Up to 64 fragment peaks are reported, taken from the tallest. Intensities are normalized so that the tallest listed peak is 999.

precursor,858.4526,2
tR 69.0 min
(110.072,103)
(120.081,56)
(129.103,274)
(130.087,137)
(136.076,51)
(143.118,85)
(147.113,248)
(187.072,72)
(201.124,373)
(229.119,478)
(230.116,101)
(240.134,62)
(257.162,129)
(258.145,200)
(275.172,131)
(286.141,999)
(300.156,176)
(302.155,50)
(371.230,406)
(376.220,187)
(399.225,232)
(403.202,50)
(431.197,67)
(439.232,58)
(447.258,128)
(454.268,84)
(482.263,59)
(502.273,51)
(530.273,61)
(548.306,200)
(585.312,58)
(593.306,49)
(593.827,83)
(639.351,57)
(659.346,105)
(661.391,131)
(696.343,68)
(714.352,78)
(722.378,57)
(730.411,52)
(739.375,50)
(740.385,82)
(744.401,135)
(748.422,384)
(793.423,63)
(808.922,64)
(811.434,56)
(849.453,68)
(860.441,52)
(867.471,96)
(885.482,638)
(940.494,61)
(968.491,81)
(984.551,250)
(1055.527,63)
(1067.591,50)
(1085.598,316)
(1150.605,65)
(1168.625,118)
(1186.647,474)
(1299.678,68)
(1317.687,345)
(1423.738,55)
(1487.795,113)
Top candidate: VEGLMTTVHSLTATQK (confidence 0.50); VEGLMTTVHSITATQK (confidence 0.50)
These differ only by I and L, which have the same mass.
Fragment annotation for the first candidate: 110.07 imm. H, 129.10 y1-H2O+, 130.09 y1-NH3+, 147.11 y1+, 187.07 internal EG, 201.12 a2+, 229.12 b2+, 230.12 internal TQ, 257.16 y2-H2O+, 258.15 a3+, 275.17 y2+, 286.14 b3+, 300.16 internal EGL, 302.16 internal GLM, 371.23 a4+, 376.22 y3+, 399.23 b4+, 403.20 internal GLMT, 431.20 internal EGLM, 439.23 internal TTVH, 447.26 y4+, 548.31 y5+, 585.31 y11-NH3++, 593.83 y11++, 659.35 y12++, 661.39 y6+, 714.35 b7-H2O+, 730.41 y7-H2O+, 744.40 y14++, 748.42 y7+, 808.92 y15++, 849.45 prec-H2O++, 867.47 y8-H2O+, 885.48 y8+, 940.49 a9+, 968.49 b9+, 984.55 y9+, 1055.53 b10+, 1067.59 y10-H2O+, 1085.60 y10+, 1150.61 b11-H2O+, 1186.65 y11+, 1299.68 y12-H2O+, 1317.69 y12+, 1423.74 b14-H2O+, 1487.80 y14+

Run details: Cleaved with trypsin. Ion dissociation was performed by HCD.